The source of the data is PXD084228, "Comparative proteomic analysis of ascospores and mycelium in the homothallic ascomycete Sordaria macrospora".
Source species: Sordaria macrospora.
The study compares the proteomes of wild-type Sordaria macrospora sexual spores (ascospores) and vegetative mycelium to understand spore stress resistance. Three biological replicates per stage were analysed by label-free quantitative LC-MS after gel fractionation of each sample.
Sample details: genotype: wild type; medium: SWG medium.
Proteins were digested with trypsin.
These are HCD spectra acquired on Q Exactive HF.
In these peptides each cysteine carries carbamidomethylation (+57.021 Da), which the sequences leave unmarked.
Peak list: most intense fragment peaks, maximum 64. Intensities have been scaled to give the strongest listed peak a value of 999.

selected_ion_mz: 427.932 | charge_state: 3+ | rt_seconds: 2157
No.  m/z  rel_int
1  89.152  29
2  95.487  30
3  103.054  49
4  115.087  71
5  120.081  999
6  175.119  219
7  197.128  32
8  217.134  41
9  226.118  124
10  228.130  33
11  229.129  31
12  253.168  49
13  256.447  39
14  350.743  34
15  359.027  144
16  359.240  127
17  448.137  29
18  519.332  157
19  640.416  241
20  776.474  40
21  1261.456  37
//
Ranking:
#1 FPQLRPAIIAR (90%)
Mods: none; Elemental formula: C60H100N18O13; Intensity explained: 76%; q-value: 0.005; Protein's organism: Sordaria macrospora; Observed mass: 1280.774 Da; Order not fixed by the main ion series: F1-P2, Q3-R5, P6-I8, I9-A10
What each peak is:
Imm-F: 120.081
y6: 640.416
y1: 175.119
y9++: 519.332
y3: 359.240
int. PQ: 226.118
a2: 217.134
y2-NH3: 229.129